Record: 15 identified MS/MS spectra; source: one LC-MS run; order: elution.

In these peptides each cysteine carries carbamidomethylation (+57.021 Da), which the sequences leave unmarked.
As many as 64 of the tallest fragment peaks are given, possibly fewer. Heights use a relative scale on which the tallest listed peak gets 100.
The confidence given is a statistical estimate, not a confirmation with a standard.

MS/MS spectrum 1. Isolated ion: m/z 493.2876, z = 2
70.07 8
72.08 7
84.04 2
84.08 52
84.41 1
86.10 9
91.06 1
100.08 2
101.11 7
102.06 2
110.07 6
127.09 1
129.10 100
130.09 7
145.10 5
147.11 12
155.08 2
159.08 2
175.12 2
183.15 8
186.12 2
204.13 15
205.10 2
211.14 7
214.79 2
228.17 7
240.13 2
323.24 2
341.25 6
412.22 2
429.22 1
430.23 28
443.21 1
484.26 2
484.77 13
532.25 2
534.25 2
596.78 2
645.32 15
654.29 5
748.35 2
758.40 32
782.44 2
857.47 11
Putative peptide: KVISQPEGK
How sure: 99%
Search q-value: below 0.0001; Protein match: DAD domain-containing protein (A0A7M7M662); Protein's organism: Nasonia vitripennis; Measured neutral mass: 984.561 Da; Residues whose order the peaks leave open: S4-Q5, P6-E7
Assigned peaks:
147.11: y1
204.13: y2
430.23: y4
645.32: y6
758.40: y7
857.47: y8
228.17: b2
341.25: b3
782.44: b7
129.10: y1-H2O
130.09: y1-NH3
186.12: y2-H2O
412.22: y4-H2O
211.14: b2-NH3
323.24: b3-H2O
101.11: a1
484.77: precursor-NH3(2+)
70.07: imm(P)
72.08: imm(V)
84.04: imm(E-H2O)
84.08: imm(K-NH3)
86.10: imm(L/I)
102.06: imm(E)

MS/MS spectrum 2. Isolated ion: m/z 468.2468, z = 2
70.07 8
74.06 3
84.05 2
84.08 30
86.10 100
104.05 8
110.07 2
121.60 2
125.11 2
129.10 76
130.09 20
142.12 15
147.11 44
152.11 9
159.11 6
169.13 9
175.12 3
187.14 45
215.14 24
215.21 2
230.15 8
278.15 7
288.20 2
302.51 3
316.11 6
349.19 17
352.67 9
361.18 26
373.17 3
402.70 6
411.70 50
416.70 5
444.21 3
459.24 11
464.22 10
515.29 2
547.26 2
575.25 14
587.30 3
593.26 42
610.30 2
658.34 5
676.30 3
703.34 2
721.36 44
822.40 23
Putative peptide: LTKEDAMK
How sure: 99%
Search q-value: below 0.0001; Protein match: 60S ribosomal protein L11 (100123320, A0A7M7G8J5); Protein's organism: Nasonia vitripennis; Measured neutral mass: 934.479 Da; Residues whose order the peaks leave open: none
Assigned peaks:
147.11: y1
278.15: y2
349.19: y3
464.22: y4
593.26: y5
721.36: y6
361.18: y6(2+)
822.40: y7
411.70: y7(2+)
215.14: b2
587.30: b5
658.34: b6
129.10: y1-H2O
130.09: y1-NH3
575.25: y5-H2O
703.34: y6-H2O
352.67: y6-NH3(2+)
402.70: y7-H2O(2+)
187.14: a2
459.24: precursor-H2O(2+)
230.15: internal-TK
316.11: internal-EDA
373.17: internal-KED
74.06: imm(T)
84.05: imm(E-H2O)
84.08: imm(K-NH3)
86.10: imm(L/I)
104.05: imm(M)

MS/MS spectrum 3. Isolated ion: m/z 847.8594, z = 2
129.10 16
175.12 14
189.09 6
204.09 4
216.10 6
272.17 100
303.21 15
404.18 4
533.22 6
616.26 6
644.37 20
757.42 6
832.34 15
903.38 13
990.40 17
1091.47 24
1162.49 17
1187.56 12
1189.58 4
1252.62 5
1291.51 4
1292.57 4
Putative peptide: STSQEATSATDGGDDPR
How sure: 99%
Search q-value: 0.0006; Measured neutral mass: 1693.704 Da; Residues whose order the peaks leave open: S1-T2, S3-Q4, T10-D11, G12-D15
Assigned peaks:
175.12: y1
272.17: y2
616.26: y6
832.34: y8
903.38: y9
990.40: y10
1091.47: y11
1162.49: y12
189.09: b2
404.18: b4
533.22: b5
216.10: internal-SQ

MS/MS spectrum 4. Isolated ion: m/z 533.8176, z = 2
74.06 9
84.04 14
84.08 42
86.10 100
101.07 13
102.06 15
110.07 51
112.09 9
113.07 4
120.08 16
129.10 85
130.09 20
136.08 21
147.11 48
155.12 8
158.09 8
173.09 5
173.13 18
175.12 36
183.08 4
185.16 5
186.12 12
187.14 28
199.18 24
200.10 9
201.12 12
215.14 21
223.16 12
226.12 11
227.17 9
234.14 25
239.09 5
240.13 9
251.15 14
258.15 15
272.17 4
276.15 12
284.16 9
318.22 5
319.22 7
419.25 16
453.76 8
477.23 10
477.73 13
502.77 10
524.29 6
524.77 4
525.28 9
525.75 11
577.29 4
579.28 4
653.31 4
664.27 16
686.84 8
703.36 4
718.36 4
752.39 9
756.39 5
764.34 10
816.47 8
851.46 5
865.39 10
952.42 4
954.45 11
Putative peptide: HLKDALIEK
How sure: 90%
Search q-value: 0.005; Measured neutral mass: 1065.621 Da; Residues whose order the peaks leave open: H1-L2, K3-I7
Assigned peaks:
147.11: y1
276.15: y2
816.47: y7
251.15: b2
129.10: y1-H2O
130.09: y1-NH3
258.15: y2-H2O
223.16: a2
84.04: imm(E-H2O)
84.08: imm(K-NH3)
86.10: imm(L/I)
102.06: imm(E)
110.07: imm(H)

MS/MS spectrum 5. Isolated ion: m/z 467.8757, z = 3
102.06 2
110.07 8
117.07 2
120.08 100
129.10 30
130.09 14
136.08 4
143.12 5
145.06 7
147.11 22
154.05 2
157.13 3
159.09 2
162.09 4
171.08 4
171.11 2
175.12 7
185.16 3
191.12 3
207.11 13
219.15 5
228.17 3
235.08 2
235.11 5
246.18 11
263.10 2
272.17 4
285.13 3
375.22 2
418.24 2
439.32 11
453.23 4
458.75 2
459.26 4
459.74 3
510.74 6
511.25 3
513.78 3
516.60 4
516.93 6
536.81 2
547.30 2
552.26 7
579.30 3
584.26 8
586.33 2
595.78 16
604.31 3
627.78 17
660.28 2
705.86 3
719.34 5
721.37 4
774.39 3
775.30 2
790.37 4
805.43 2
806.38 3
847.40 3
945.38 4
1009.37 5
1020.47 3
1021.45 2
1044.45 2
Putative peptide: FSM(ox)DVCRDEVK
How sure: 99%
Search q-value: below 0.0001; Protein match: glutamate dehydrogenase [NAD(P)(+)] (100123602, A0A7M7GH58); Protein's organism: Nasonia vitripennis; Measured neutral mass: 1400.605 Da; Residues whose order the peaks leave open: C6-D8
Assigned peaks:
147.11: y1
246.18: y2
375.22: y3
806.38: y6
453.23: y7(2+)
1020.47: y8
510.74: y8(2+)
584.26: y9(2+)
627.78: y10(2+)
235.11: b2
129.10: y1-H2O
130.09: y1-NH3
228.17: y2-H2O
552.26: y9-CH4SO(2+)
595.78: y10-CH4SO(2+)
207.11: a2
235.08: internal-SM(ox)
102.06: imm(E)
120.08: imm(F)
Probably mixed in: SGADWEAAK (2+, m/z 467.72): b2 145.06, y5 604.31, y6 719.34, y7 790.37, y8 847.40

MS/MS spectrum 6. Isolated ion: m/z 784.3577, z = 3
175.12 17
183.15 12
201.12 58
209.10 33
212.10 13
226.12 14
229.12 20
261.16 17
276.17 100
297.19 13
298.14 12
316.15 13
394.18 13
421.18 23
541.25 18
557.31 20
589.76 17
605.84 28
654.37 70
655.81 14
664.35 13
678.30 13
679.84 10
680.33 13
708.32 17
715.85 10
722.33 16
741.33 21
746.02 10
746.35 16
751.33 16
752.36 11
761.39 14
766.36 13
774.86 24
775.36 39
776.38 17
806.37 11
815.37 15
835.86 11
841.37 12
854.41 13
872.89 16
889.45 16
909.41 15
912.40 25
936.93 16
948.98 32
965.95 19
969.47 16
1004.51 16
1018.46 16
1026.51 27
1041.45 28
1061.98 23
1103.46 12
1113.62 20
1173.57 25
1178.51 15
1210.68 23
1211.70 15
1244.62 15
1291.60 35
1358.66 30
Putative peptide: DLSYKDKHWHEACFLCNK
How sure: 99%
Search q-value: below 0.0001; Measured neutral mass: 2350.051 Da; Residues whose order the peaks leave open: H8-W9, N17-K18
Assigned peaks:
261.16: y2
421.18: y3
841.37: y6
912.40: y7
1041.45: y8
1178.51: y9
589.76: y9(2+)
751.33: y11(2+)
815.37: y12(2+)
872.89: y13(2+)
936.93: y14(2+)
1018.46: y15(2+)
1061.98: y16(2+)
708.32: y16(3+)
746.02: y17(3+)
229.12: b2
316.15: b3
722.33: b6
1173.57: b9
655.81: b10(2+)
835.86: b13(2+)
909.41: b14(2+)
965.95: b15(2+)
806.37: y12-H2O(2+)
298.14: b3-H2O
969.47: b8-H2O
201.12: a2
746.35: y17(3+) 13C

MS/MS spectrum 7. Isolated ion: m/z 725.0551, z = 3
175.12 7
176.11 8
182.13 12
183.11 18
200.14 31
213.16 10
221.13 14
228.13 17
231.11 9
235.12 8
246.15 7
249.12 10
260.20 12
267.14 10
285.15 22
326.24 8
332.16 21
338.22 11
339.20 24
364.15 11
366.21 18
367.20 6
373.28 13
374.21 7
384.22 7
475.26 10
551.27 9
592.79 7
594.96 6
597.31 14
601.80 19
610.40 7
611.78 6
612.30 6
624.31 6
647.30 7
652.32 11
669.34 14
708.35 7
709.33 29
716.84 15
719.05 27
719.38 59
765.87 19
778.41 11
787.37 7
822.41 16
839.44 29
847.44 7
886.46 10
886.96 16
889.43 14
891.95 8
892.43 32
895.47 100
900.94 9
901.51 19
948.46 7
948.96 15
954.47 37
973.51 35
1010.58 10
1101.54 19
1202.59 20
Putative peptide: QVGVPHTQRPGDHLYDIIK
How sure: 99%
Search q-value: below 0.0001; Protein match: Peptidoglycan-recognition protein (A0A7M7PV61); Protein's organism: Nasonia vitripennis; Measured neutral mass: 2172.143 Da; Residues whose order the peaks leave open: Q1-V2, P5-H6, R9-D12, H13-D16, I18-K19
Assigned peaks:
260.20: y2
373.28: y3
901.51: y7
778.41: y13(2+)
895.47: y15(2+)
973.51: y17(2+)
228.13: b2
285.15: b3
384.22: b4
719.38: b7
847.44: b8
900.94: b16(2+)
886.46: y15-H2O(2+)
886.96: y15-NH3(2+)
267.14: b3-H2O
366.21: b4-H2O
892.43: b16-NH3(2+)
948.96: b17-NH3(2+)
200.14: a2
719.05: precursor-H2O(3+)
235.12: internal-PH

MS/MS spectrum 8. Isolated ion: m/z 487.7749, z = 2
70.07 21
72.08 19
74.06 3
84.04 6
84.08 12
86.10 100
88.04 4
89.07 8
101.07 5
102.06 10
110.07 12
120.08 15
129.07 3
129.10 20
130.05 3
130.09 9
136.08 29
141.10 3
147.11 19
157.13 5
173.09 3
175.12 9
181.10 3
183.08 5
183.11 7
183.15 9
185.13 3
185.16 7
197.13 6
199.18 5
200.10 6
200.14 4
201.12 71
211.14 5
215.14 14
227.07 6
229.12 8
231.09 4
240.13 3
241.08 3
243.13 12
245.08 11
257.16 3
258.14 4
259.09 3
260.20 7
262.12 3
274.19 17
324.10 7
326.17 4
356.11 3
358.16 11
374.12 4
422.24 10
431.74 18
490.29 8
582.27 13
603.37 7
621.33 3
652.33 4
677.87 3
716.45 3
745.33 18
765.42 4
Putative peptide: EEILTEIK
How sure: 99%
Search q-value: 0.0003; Protein match: 26S proteasome non-ATPase regulatory subunit 5 (100121384, A0A7M7G656); Protein's organism: Nasonia vitripennis; Measured neutral mass: 973.535 Da; Residues whose order the peaks leave open: T5-E6
Assigned peaks:
147.11: y1
260.20: y2
490.29: y4
603.37: y5
716.45: y6
259.09: b2
129.10: y1-H2O
130.09: y1-NH3
241.08: b2-H2O
102.06: a1
231.09: a2
74.06: imm(T)
84.04: imm(E-H2O)
84.08: imm(K-NH3)
86.10: imm(L/I)

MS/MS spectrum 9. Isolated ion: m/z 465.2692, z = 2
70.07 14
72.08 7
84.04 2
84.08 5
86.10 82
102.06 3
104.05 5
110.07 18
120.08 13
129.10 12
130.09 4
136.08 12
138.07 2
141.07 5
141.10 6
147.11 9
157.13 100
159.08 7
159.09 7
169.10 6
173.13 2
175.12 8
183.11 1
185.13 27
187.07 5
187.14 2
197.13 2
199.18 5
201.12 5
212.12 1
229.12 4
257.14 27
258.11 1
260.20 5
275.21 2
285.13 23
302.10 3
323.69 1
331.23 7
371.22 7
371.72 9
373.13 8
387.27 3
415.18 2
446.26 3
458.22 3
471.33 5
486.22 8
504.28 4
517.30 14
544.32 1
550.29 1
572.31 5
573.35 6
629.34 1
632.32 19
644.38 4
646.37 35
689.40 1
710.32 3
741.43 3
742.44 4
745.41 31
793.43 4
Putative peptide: AILDADALK
How sure: 99%
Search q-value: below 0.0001; Protein match: Elongation factor Ts, mitochondrial (100114209, A0A7M7H8T5); Protein's organism: Nasonia vitripennis; Measured neutral mass: 928.524 Da; Residues whose order the peaks leave open: A1-I2
Assigned peaks:
147.11: y1
260.20: y2
331.23: y3
446.26: y4
517.30: y5
632.32: y6
745.41: y7
185.13: b2
129.10: y1-H2O
130.09: y1-NH3
157.13: a2
159.08: internal-DA-CO
187.07: internal-DA
201.12: internal-LD-CO
229.12: internal-LD
258.11: internal-ADA
302.10: internal-DAD
373.13: internal-DADA
415.18: internal-LDAD
84.08: imm(K-NH3)
86.10: imm(L/I)

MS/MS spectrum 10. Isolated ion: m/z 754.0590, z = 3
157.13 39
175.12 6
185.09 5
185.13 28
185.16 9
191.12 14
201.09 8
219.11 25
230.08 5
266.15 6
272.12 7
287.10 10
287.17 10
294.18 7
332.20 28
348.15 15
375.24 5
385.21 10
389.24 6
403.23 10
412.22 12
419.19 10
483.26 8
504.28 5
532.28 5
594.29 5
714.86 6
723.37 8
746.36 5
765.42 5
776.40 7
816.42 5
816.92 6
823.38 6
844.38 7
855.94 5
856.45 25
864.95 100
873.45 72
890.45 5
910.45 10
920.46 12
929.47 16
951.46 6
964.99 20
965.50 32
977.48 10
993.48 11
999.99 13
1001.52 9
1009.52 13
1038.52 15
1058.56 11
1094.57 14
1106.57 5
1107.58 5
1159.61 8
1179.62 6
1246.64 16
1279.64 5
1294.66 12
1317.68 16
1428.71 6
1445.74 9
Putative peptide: ALFAEPSVQASTGKPPQQEFK
How sure: 99%
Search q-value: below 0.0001; Protein match: Transporter (100118467, A0A7M7LLP7); Protein's organism: Nasonia vitripennis; Measured neutral mass: 2259.155 Da; Residues whose order the peaks leave open: A1-L2, S7-V8, G13-K14, P16-E19, F20-K21
Assigned peaks:
294.18: y2
776.40: y6
873.45: y7
1058.56: y9
1159.61: y10
1246.64: y11
1317.68: y12
1445.74: y13
723.37: y13(2+)
816.42: y15(2+)
864.95: y16(2+)
929.47: y17(2+)
964.99: y18(2+)
1038.52: y19(2+)
185.13: b2
332.20: b3
403.23: b4
532.28: b5
1428.71: y13-NH3
714.86: y13-NH3(2+)
855.94: y16-H2O(2+)
920.46: y17-H2O(2+)
157.13: a2
375.24: a4
504.28: a5
185.09: internal-PS
191.12: internal-FA-CO
201.09: internal-AE
219.11: internal-FA
348.15: internal-FAE
412.22: internal-PSVQ
483.26: internal-PSVQA
816.92: y15(2+) 13C
965.50: y18(2+) 13C
Probably mixed in: DNGGAEVTNYVIEK (2+, m/z 754.86): b2 230.08, b3 287.10, y3 389.24, y6 765.42, y9 1094.57

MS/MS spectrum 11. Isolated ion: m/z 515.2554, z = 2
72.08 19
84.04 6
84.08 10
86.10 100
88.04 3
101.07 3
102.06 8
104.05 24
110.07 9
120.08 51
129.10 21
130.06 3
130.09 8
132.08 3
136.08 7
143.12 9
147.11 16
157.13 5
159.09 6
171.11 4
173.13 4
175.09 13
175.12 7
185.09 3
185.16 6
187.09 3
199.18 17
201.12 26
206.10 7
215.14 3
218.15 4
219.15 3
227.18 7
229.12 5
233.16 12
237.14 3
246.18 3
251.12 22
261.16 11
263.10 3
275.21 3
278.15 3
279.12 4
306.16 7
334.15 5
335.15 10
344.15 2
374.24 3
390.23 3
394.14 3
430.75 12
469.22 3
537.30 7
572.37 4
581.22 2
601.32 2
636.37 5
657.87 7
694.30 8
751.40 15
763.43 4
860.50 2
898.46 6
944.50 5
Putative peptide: MFDVFGSVK
How sure: 99%
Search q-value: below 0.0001; Protein match: Innexin (inx, A0A7M7IWT8); Protein's organism: Nasonia vitripennis; Measured neutral mass: 1028.496 Da; Residues whose order the peaks leave open: G6-S7
Assigned peaks:
147.11: y1
246.18: y2
390.23: y4
537.30: y5
636.37: y6
751.40: y7
898.46: y8
279.12: b2
394.14: b3
129.10: y1-H2O
130.09: y1-NH3
251.12: a2
72.08: imm(V)
84.08: imm(K-NH3)
88.04: imm(D)
104.05: imm(M)
120.08: imm(F)

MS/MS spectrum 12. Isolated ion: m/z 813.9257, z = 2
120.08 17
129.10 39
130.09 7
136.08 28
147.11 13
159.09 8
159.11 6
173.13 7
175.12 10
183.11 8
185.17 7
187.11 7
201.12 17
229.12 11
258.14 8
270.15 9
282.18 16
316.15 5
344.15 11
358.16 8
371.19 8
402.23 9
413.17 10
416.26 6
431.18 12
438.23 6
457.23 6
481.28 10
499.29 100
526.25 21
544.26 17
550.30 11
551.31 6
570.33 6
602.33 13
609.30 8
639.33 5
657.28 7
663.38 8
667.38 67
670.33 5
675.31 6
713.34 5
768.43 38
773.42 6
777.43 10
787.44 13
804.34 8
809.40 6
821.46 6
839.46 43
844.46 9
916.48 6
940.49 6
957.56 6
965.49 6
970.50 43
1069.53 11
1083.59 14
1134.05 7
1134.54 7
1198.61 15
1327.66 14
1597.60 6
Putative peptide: ISVEDLMATPAPPSAK
How sure: 99%
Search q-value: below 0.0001; Protein match: SWI/SNF complex subunit SMARCC2 (A0A7M7H7W5); Protein's organism: Nasonia vitripennis; Measured neutral mass: 1625.837 Da; Residues whose order the peaks leave open: I1-S2, P13-A15
Assigned peaks:
147.11: y1
402.23: y4
499.29: y5
570.33: y6
667.38: y7
768.43: y8
839.46: y9
970.50: y10
1083.59: y11
1198.61: y12
1327.66: y13
201.12: b2
544.26: b5
129.10: y1-H2O
130.09: y1-NH3
481.28: y5-H2O
821.46: y9-H2O
183.11: b2-H2O
282.18: b3-H2O
526.25: b5-H2O
639.33: b6-H2O
173.13: a2
159.11: internal-SV-CO
187.11: internal-SV
229.12: internal-VE
270.15: internal-ATP
316.15: internal-SVE
344.15: internal-VED
358.16: internal-EDL
431.18: internal-SVED
Probably mixed in: HVAELLNYESDDQLEELYQK (3+, m/z 812.72): y3 438.23, b5 550.30, b6 663.38, b7 777.43, b8 940.49, b9 1069.53

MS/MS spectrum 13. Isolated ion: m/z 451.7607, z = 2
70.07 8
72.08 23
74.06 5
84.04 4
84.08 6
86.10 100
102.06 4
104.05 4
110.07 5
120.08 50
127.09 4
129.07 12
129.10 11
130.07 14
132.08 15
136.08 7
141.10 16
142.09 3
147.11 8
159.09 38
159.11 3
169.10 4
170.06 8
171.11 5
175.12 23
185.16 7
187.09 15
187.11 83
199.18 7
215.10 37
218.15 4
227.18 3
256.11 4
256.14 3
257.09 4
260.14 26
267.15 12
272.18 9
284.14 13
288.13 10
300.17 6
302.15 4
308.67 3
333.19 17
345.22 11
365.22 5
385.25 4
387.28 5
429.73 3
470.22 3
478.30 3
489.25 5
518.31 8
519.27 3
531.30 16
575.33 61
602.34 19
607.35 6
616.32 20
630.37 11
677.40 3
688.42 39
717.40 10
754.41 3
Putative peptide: DVIGMLVR
How sure: 99%
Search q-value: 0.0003; Measured neutral mass: 901.507 Da; Residues whose order the peaks leave open: D1-V2, M5-V7
Assigned peaks:
175.12: y1
518.31: y4
575.33: y5
688.42: y6
215.10: b2
187.11: a2
171.11: internal-IG
302.15: internal-IGM
72.08: imm(V)
86.10: imm(L/I)
104.05: imm(M)

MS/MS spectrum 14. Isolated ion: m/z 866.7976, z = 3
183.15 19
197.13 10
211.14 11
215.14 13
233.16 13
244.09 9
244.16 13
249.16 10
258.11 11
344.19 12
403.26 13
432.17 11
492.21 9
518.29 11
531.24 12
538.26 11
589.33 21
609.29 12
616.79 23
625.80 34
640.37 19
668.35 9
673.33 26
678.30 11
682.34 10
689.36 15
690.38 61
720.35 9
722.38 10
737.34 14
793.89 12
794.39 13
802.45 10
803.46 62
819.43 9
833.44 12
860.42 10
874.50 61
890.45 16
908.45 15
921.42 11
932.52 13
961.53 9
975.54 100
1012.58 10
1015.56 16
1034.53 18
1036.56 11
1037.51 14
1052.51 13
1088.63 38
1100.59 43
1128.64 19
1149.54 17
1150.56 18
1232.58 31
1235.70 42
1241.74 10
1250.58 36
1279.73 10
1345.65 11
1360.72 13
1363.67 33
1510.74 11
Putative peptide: SSEQVFKDIDTIFLTAITADQKK
How sure: 99%
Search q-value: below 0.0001; Protein match: Adenylate kinase (100123971, A0A7M7GCY1); Protein's organism: Nasonia vitripennis; Measured neutral mass: 2597.371 Da; Residues whose order the peaks leave open: S1-Q4, K7-D8, I9-D10, Q21-K23
Assigned peaks:
403.26: y3
518.29: y4
589.33: y5
690.38: y6
803.46: y7
874.50: y8
975.54: y9
1088.63: y10
1235.70: y11
432.17: b4
531.24: b5
678.30: b6
921.42: b8
1149.54: b10
1250.58: b11
625.80: b11(2+)
1363.67: b12
682.34: b12(2+)
1510.74: b13
1232.58: b11-H2O
616.79: b11-H2O(2+)
1345.65: b12-H2O
673.33: b12-H2O(2+)
197.13: internal-TI-H2O
215.14: internal-TI
244.09: internal-DQ
258.11: internal-EQ

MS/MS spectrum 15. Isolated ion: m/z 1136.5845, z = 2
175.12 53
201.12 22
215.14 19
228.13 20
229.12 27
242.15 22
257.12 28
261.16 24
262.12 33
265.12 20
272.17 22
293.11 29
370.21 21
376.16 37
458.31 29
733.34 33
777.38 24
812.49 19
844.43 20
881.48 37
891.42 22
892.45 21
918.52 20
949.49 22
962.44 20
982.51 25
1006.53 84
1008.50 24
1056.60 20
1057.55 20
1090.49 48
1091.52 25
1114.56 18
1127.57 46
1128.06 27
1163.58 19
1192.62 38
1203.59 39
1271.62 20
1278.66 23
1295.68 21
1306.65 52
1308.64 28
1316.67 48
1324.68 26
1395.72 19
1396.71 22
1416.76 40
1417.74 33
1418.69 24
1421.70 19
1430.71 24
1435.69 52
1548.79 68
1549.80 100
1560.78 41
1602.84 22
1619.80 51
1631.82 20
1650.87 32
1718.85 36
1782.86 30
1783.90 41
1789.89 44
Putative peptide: QGALIASAMILIQQTEATCPR
How sure: 90%
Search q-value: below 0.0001; Protein match: 26S proteasome non-ATPase regulatory subunit 1 (100114985, A0A7M7LUF2); Protein's organism: Nasonia vitripennis; Measured neutral mass: 2271.154 Da; Residues whose order the peaks leave open: Q1-A3, M9-I10, Q14-T15, E16-C19
Assigned peaks:
175.12: y1
272.17: y2
733.34: y6
962.44: y8
1090.49: y9
1203.59: y10
1316.67: y11
1560.78: y13
1631.82: y14
1718.85: y15
1789.89: y16
257.12: b3
370.21: b4
1650.87: b16-H2O
1127.57: precursor-H2O(2+)
1128.06: precursor-NH3(2+)
242.15: internal-GAL
Probably mixed in: FNNLYALENWGGATFDVALR (2+, m/z 1136.07): b2 262.12, b3 376.16, y4 458.31, y10 1006.53, y11 1192.62, y12 1306.65, y13 1435.69, y15 1619.80

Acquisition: Species of origin: Nasonia vitripennis. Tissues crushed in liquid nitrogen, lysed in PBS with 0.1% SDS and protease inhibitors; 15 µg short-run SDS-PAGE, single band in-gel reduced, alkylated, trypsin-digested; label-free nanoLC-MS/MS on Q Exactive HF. The peptides come from proteins digested with trypsin. What were the spectra measured on? Q Exactive HF.